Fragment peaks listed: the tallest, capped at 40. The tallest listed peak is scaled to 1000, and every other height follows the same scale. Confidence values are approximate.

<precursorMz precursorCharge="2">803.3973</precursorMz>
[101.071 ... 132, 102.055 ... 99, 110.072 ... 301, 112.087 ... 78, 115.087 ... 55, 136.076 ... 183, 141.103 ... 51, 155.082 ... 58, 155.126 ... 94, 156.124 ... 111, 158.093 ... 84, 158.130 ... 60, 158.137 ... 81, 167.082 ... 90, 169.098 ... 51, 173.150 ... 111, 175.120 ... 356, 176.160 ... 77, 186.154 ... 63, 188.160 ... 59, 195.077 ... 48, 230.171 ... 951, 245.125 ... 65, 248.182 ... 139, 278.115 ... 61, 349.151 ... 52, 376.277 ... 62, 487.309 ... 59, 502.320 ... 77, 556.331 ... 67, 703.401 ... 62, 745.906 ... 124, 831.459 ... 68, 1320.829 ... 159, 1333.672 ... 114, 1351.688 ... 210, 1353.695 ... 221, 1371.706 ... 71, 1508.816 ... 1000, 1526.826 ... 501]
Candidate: [Acetyl]-SK[TMT6plex]S[Phospho]FQQSSLSR
Est. probability: 55%
Lower-ranked matches: [Acetyl]-SK[TMT6plex]SFQQS[Phospho]SLSR [25%]; [Acetyl]-SK[TMT6plex]SFQQSS[Phospho]LSR [15%]
Localization is not certain.
Assigned peaks for the leading candidate:
ion	m/z
intact tag	230.171
y1	175.120
immonium Q	101.071
b10-H3PO4	1333.672
a1	102.055
y1-NH3	158.093
immonium R-NH3	112.087
b5-H3PO4	831.459
b3-H3PO4	556.331
y2-NH3	245.125
b4-H3PO4	703.401
b2	487.309

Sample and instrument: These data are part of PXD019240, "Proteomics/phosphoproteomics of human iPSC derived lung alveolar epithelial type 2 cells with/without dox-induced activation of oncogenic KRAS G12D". Source species: Homo sapiens. The enzyme used for digestion was trypsin. The instrument was Q Exactive HF-X. Fragments with a clear isotope pattern were recalculated as singly charged ions.